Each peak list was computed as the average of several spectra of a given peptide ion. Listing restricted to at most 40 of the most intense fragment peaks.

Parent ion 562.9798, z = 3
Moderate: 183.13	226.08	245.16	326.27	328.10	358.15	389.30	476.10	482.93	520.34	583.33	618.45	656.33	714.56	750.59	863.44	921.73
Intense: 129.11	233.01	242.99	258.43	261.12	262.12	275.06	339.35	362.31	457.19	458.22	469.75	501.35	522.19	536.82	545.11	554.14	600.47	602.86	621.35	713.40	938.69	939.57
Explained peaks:
713.40: y6+ or y12++
938.69: y8+
262.12: b2+
600.47: y5+
522.19: b4+
621.35: b5+
939.57: y8+ iso1
275.06: y2+
129.11: y1-H2O+
501.35: y4+
469.75: y8++
583.33: y10++ or y5-NH3+
245.16: b2-NH3+
Candidates, best first:
1. FNMEVQPQLVLLQK - 99%
Modifications: none
Calculated mass: 1685.9175 Da
Explained intensity: 42%
Order not shown by the fragments: F1-N2, M3-E4, P7-L9, Q13-K14

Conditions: organism=Escherichia coli. Which fragmentation method? HCD. MS2 resolution: low (0.5 m/z tolerance).